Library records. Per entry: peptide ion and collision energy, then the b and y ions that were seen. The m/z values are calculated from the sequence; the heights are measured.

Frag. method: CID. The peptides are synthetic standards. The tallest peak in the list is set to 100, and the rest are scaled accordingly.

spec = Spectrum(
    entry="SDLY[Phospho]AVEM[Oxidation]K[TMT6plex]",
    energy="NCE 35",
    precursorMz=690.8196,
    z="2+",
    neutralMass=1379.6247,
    peaks=[(316.150,3,"b3"),(376.276,50,"y1"),(523.311,45,"y2"),(533.248,13,"y6++"),(559.180,34,"b4"),(589.790,19,"y7++"),(630.217,26,"b5"),(647.304,6,"y8++"),(652.354,100,"y3"),(729.286,42,"b6"),(751.422,32,"y4"),(822.459,53,"y5"),(858.328,25,"b7"),(1005.363,30,"b8"),(1065.489,11,"y6")]
)

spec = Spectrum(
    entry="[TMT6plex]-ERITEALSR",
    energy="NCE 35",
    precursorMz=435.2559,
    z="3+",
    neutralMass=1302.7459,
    peaks=[(131.579,5,"y2++"),(175.119,27,"y1"),(188.121,2,"y3++"),(258.161,39,"b2++"),(262.151,19,"y2"),(314.703,3,"b3++"),(338.685,2,"y6++"),(359.213,14,"b1"),(365.226,8,"b4++"),(375.235,31,"y3"),(446.272,77,"y4"),(465.266,55,"b6++"),(473.277,33,"y8++"),(515.314,5,"b2"),(521.808,98,"b7++"),(565.324,84,"b8++"),(575.315,100,"y5"),(676.362,31,"y6"),(789.446,12,"y7"),(929.525,6,"b6")]
)

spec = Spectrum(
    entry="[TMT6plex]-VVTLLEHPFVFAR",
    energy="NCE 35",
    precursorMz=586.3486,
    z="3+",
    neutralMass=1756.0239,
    peaks=[(329.239,1,"b1"),(368.711,8,"y6++"),(393.224,4,"y3"),(428.307,12,"b2"),(437.240,10,"y7++"),(492.293,9,"y4"),(511.316,35,"b7++"),(529.355,5,"b3"),(558.303,2,"y9++"),(559.842,2,"b8++"),(633.376,4,"b9++"),(639.361,10,"y5"),(642.439,17,"b4"),(682.911,4,"b10++"),(714.904,2,"y12++"),(736.414,100,"y6"),(755.523,16,"b5"),(756.445,11,"b11++"),(791.963,4,"b12++"),(873.473,8,"y7"),(884.565,51,"b6"),(1002.516,3,"y8"),(1021.624,4,"b7")]
)

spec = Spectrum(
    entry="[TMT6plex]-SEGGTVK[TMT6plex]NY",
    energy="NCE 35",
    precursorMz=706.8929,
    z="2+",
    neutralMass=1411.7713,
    peaks=[(317.202,5,"b1"),(446.245,15,"b2"),(503.266,4,"b3"),(559.335,28,"b7++"),(560.288,6,"b4"),(616.356,100,"b8++"),(653.382,12,"y3"),(661.335,8,"b5"),(752.450,4,"y4"),(760.404,7,"b6"),(853.498,3,"y5"),(910.520,4,"y6"),(967.541,22,"y7"),(1096.584,8,"y8")]
)

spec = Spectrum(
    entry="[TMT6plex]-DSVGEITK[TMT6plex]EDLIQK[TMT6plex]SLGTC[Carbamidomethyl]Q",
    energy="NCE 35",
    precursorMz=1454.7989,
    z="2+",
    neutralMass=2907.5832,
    peaks=[(588.319,7,"b4"),(665.292,1,"y6"),(688.892,8,"y10++"),(717.362,25,"b5"),(823.456,4,"b11++"),(830.446,12,"b6"),(879.998,1,"b12++"),(931.493,7,"b7"),(944.027,5,"b13++"),(989.556,1,"y13++"),(1022.550,32,"y7"),(1040.080,6,"y14++"),(1096.622,18,"y15++"),(1122.656,35,"b14++"),(1150.609,36,"y8"),(1161.143,10,"y16++"),(1166.172,28,"b15++"),(1189.654,11,"y17++"),(1222.714,18,"b16++"),(1239.188,5,"y18++"),(1251.225,28,"b17++"),(1263.693,22,"y9"),(1282.704,95,"y19++"),(1288.751,16,"b8"),(1301.749,13,"b18++"),(1376.777,100,"y10"),(1381.764,20,"b19++"),(1417.794,31,"b9"),(1491.804,16,"y11"),(1532.821,97,"b10"),(1620.846,17,"y12"),(1645.905,12,"b11"),(1758.989,32,"b12"),(1887.047,21,"b13"),(1978.104,9,"y13")]
)

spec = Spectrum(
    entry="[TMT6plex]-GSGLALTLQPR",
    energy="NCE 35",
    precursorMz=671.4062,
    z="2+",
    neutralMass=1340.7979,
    peaks=[(272.172,28,"y2"),(287.192,13,"b1"),(374.224,13,"b2"),(400.230,12,"y3"),(431.245,25,"b3"),(513.314,19,"y4"),(544.329,52,"b4"),(614.362,47,"y5"),(615.366,97,"b5"),(727.446,41,"y6"),(728.450,77,"b6"),(798.483,54,"y7"),(829.498,61,"b7"),(911.567,16,"y8"),(942.582,39,"b8"),(968.589,28,"y9"),(1055.621,24,"y10"),(1070.641,100,"b9"),(1167.693,4,"b10")]
)

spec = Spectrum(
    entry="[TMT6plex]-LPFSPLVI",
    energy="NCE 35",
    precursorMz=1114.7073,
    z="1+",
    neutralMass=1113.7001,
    peaks=[(343.254,23,"b1"),(344.254,2,"y3"),(440.307,1,"b2"),(441.307,17,"y4"),(528.339,6,"y5"),(587.375,13,"b3"),(674.407,71,"b4"),(675.408,11,"y6"),(771.460,6,"b5"),(772.460,59,"y7"),(884.544,51,"b6"),(983.613,100,"b7")]
)

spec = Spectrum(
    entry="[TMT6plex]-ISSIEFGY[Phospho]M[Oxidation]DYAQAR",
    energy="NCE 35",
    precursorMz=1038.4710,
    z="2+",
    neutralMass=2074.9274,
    peaks=[(343.254,14,"b1"),(374.215,5,"y3"),(430.286,12,"b2"),(445.252,9,"y4"),(517.318,17,"b3"),(608.315,100,"y5"),(630.402,28,"b4"),(659.252,3,"y10++"),(723.342,7,"y6"),(759.445,60,"b5"),(780.315,1,"y12++"),(823.831,2,"y13++"),(867.347,2,"y14++"),(870.377,7,"y7"),(906.513,26,"b6"),(963.535,12,"b7"),(1113.407,6,"y8"),(1170.429,20,"y9"),(1206.565,13,"b8"),(1317.497,26,"y10"),(1353.600,4,"b9"),(1446.540,8,"y11"),(1468.627,47,"b10"),(1559.624,5,"y12"),(1631.690,6,"b11"),(1646.656,8,"y13"),(1702.727,6,"b12"),(1733.688,15,"y14"),(1830.786,4,"b13"),(1901.823,8,"b14")]
)

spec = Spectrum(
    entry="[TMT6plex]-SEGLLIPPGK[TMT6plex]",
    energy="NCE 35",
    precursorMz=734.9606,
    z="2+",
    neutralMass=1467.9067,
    peaks=[(317.202,1,"b1"),(376.276,2,"y1"),(433.297,7,"y2"),(446.245,5,"b2"),(503.266,4,"b3"),(530.350,9,"y3"),(616.350,36,"b4"),(627.403,100,"y4"),(740.487,3,"y5"),(842.518,67,"b6"),(853.571,3,"y6"),(1023.676,3,"y8")]
)

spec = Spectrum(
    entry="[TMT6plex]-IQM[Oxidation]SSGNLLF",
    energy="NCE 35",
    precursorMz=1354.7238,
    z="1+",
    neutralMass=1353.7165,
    peaks=[(471.313,9,"b2"),(506.297,1,"y4"),(618.348,5,"b3"),(650.351,1,"y6"),(705.380,5,"b4"),(792.412,6,"b5"),(849.434,5,"b6"),(963.477,25,"b7"),(1012.477,60,"y9"),(1076.561,55,"b8"),(1189.645,100,"b9")]
)

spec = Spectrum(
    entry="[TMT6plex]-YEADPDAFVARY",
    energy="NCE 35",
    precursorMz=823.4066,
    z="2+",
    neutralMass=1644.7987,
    peaks=[(393.234,3,"b1"),(508.288,2,"y4"),(522.276,7,"b2"),(562.772,1,"y10++"),(593.313,4,"b3"),(655.356,2,"y5"),(708.340,100,"b4"),(726.393,45,"y6"),(732.870,6,"b11++"),(805.393,15,"b5"),(920.420,29,"b6"),(938.473,76,"y8"),(991.457,4,"b7"),(1053.500,2,"y9"),(1124.537,3,"y10"),(1138.525,3,"b8"),(1237.594,2,"b9"),(1253.580,2,"y11")]
)

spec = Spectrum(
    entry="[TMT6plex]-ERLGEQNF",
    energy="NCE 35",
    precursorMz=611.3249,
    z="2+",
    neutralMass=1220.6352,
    peaks=[(280.129,4,"y2"),(343.213,4,"b4++"),(359.213,13,"b1"),(408.188,43,"y3"),(471.764,31,"b6++"),(515.314,16,"b2"),(528.785,100,"b7++"),(537.230,11,"y4"),(594.252,25,"y5"),(628.398,4,"b3"),(685.419,4,"b4"),(707.336,4,"y6"),(814.462,13,"b5"),(863.437,13,"y7"),(942.521,8,"b6"),(1056.564,3,"b7")]
)

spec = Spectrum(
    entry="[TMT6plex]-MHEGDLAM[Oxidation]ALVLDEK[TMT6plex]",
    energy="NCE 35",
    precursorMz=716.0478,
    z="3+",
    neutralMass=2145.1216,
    peaks=[(367.218,3,"y4++"),(376.276,14,"y1"),(400.184,1,"b5++"),(473.295,1,"y6++"),(492.245,2,"b7++"),(505.318,17,"y2"),(565.762,5,"b8++"),(582.331,2,"y8++"),(601.281,36,"b9++"),(617.849,2,"y9++"),(620.345,39,"y3"),(657.823,75,"b10++"),(674.391,1,"y10++"),(684.334,2,"b4"),(707.357,100,"b11++"),(731.905,3,"y11++"),(733.429,43,"y4"),(763.899,51,"b12++"),(799.361,1,"b5"),(821.413,28,"b13++"),(824.937,1,"y13++"),(832.498,22,"y5"),(885.934,26,"b14++"),(912.445,1,"b6"),(945.582,5,"y6"),(983.482,2,"b7"),(1016.619,2,"y7"),(1130.517,1,"b8"),(1163.654,1,"y8")]
)